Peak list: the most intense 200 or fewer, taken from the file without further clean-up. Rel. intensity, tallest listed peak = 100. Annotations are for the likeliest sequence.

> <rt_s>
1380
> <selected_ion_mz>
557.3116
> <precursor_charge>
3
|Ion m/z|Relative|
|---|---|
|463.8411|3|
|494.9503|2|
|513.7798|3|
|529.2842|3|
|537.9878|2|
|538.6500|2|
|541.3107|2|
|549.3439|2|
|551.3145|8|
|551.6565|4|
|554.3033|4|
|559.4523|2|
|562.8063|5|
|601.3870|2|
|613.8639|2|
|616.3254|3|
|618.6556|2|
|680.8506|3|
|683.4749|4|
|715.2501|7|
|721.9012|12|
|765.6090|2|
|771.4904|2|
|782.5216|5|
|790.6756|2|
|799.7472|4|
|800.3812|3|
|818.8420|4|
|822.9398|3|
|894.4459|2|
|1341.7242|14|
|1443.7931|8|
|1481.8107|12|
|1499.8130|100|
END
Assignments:
782.5216  y7+
549.3439  y10++ +DSL
613.8639  y11++ +E
721.9012  y13++ +TD
1499.8130  y14+ +G
1341.7242  b13+
1481.8107  y14-H2O+
551.3145  precursor-H2O+++
Candidates: {"GLGTDEDSLVKILGPR": 0.90}
PTMs: none; Formula: C72H124N20O25; Mass error: +5.0 ppm; Protein match: Annexin (P43SY_001943, A0AAD5LT56); Precursor neutral mass: 1668.913 Da; Order not fixed by the main ion series: G1-L2, T4-D5, D7-L9, V10-L13, G14-R16

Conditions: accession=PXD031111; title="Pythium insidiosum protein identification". Sample source (organism): Pythium sp. PV So7. Sample details: strain: Pi-S; material: cell-free culture filtrate; medium: Sabouraud dextrose broth; time: 7 days; treatment: 37 °C (body temperature). Digestion: trypsin. Spectrometer: Bruker Daltonics micrOTOF series.